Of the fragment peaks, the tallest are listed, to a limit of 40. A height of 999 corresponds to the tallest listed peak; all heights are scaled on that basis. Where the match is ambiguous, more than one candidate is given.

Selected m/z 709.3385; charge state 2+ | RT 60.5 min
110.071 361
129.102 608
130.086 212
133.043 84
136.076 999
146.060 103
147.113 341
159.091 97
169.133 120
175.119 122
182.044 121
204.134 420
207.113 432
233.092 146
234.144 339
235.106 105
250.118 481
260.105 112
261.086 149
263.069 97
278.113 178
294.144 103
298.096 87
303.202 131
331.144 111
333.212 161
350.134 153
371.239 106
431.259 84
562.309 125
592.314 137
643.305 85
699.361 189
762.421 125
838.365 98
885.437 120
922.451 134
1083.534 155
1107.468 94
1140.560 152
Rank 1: NYGPTWHC[Carbamidomethyl]VVGK
Confidence in the match: 99%
Modified residues: carbamidomethylation on C8
Share of listed intensity explained: 63%
Source protein: Dynein light chain (A0A5K4F8Q6)
Observed mass: 1416.662 Da
Order not fixed by the main ion series: N1-Y2, P4-T5, H7-V9
What each peak is: y1 +K (147.113); y2 +G (204.134); y3 +V (303.202); y6 +HC[Carbamidomethyl]V (699.361); y7 +W (885.437); y9 +PT (1083.534); y10 +G (1140.560); b2 +NY (278.113); y1-H2O (129.102); y1-NH3 (130.086); y11-H2O²⁺ (643.305); b2-H2O (260.105); b2-NH3 (261.086); b7-H2O (838.365); a2 (250.118); int HC[Carbamidomethyl] (298.096); imm. H (110.071); imm. C(cam) (133.043); imm. Y (136.076); imm. W (159.091)

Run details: In terms of species, the sample is from Schistosoma mansoni. Experimental condition: material: male posterior third (back end); time: adult, 45 days after mouse infection; sex: male. The peptides come from proteins digested with trypsin.